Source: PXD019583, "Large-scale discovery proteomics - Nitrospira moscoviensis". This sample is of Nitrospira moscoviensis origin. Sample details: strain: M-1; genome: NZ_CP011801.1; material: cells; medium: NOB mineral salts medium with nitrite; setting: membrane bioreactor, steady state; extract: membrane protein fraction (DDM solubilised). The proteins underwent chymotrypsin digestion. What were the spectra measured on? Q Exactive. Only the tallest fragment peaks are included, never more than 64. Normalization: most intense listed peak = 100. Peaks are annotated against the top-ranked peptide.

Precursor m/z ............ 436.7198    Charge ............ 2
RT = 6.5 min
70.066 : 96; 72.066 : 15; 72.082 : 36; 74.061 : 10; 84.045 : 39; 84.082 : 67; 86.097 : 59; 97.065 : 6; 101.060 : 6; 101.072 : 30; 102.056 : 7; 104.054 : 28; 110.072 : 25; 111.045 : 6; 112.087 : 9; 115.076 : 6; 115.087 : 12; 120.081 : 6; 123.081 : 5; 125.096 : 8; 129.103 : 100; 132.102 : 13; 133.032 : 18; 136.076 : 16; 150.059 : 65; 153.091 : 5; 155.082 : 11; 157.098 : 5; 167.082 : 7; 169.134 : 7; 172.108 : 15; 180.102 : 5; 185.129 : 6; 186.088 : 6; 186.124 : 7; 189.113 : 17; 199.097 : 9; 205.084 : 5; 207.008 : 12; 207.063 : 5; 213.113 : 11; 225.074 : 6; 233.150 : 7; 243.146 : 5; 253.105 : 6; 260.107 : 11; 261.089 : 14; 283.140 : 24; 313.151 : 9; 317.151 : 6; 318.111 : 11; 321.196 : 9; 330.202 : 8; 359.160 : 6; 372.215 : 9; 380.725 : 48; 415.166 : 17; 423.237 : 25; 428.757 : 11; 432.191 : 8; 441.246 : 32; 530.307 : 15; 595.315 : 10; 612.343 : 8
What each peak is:
70.066  P immonium
74.061  T immonium
84.045  Q-NH3 immonium
84.082  K-NH3 immonium
101.072  Q immonium
104.054  M immonium
150.059  y1
186.124  b2
243.146  b3
260.107  y2-H2O
261.089  y2-NH3
283.140  int PGQ
313.151  int GGPT
318.111  y3-NH3
415.166  y4-NH3
423.237  b5-H2O
432.191  y4
441.246  b5
595.315  b7
Best match: KGGPTPGQM (99%)
Modifications: none
Elemental formula: C36H61N11O12S
Calculated mass: 871.4222 Da
Matched intensity: 45%
Backbone bonds with an ion: 5 of 8
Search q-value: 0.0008
Protein match: Putative Quinol-cytochrome c reductase, cytochrome b subunit (NITMOv2_0735, A0A0K2G872)
Organism: Nitrospira moscoviensis
Cleavage: one end was not made by the enzyme